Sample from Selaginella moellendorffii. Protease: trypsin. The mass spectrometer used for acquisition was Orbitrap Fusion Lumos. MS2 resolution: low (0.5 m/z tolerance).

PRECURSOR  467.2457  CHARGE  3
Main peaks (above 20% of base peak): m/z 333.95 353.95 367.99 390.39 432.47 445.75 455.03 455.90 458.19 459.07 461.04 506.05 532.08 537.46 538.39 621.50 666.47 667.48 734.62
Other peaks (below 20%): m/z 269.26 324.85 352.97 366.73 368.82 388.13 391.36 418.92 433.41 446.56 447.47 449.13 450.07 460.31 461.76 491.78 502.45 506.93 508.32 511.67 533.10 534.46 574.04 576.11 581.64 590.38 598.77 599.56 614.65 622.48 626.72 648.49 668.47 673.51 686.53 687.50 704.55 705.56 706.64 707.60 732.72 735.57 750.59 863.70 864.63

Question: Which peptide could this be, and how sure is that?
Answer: LHAGELLEFGEGK (very high, 99%)

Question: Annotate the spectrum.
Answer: y4 at 390.39 | y5 at 537.46 | y5++ at 269.26 | y6 at 666.47 | y6++ at 333.95 | y9++ at 511.67 | b5 at 508.32 | b6 at 621.50 | b7 at 734.62 | b7++ at 367.99 | b8 at 863.70 | b8++ at 432.47 | b9++ at 506.05 | b10++ at 534.46 | y6-H2O at 648.49 | y6-H2O++ at 324.85 | y9-H2O++ at 502.45 | y4 iso1 at 391.36 | y5 iso1 at 538.39 | b6 iso1 at 622.48 | y6 iso1 at 667.48 | b7 iso1 at 735.57

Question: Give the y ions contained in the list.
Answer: y4, y5, y6 and y9.

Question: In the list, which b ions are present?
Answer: b5, b6, b7, b8, b9 and b10.

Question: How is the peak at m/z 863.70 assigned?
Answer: The ion at m/z 863.70 is b8, corresponding to the first 8 residues (LHAGELLE), charge 1+.

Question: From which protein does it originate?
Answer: Zeaxanthin epoxidase, chloroplastic (Zep1-1, D8RMD9), residues 637 to 649; it is shared, with other genes numbering 1.